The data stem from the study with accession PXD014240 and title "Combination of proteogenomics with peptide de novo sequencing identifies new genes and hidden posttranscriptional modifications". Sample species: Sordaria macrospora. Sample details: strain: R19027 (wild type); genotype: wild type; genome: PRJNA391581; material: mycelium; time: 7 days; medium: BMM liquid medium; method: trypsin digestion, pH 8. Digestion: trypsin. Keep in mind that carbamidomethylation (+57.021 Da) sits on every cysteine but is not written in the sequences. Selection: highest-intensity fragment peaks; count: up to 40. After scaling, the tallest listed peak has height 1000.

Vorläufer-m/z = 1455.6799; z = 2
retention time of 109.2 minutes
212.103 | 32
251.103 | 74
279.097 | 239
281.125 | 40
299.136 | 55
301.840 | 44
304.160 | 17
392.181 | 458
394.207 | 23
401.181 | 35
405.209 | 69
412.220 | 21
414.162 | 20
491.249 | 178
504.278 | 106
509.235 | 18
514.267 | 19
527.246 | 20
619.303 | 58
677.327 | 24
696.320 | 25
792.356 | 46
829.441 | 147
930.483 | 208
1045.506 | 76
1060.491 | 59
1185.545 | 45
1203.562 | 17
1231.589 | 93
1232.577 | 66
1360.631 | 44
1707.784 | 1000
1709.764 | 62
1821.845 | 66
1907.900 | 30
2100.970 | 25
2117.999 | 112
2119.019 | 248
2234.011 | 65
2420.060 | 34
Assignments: [(304.160, "y2"), (405.209, "y3"), (504.278, "y4"), (619.303, "y5"), (829.441, "y7"), (930.483, "y8"), (1045.506, "y9"), (1231.589, "y10"), (1360.631, "y11"), (1707.784, "y14"), (1907.900, "y16"), (2119.019, "y18"), (2234.011, "y19"), (279.097, "b2"), (392.181, "b3"), (491.249, "b4"), (677.327, "b5"), (792.356, "b6"), (1203.562, "b10"), (2100.970, "y18-H2O"), (1185.545, "b10-H2O"), (251.103, "a2"), (212.103, "PN internal"), (281.125, "PNS-H2O internal"), (299.136, "PNS internal"), (401.181, "VWD internal"), (412.220, "PNSL internal"), (414.162, "DPNS internal"), (514.267, "LVWD internal")]
Peptide: DYLVWDPNSLPSYEWDTPLDVTER
Conf.: 99%
Modifications: none
Monoisotopic mass: 2909.3396 Da
Observed mass: 2909.345 Da
Residues whose order the peaks leave open: D1-Y2, P7-N8, S9-L10, P11-Y13, P18-L19, E23-R24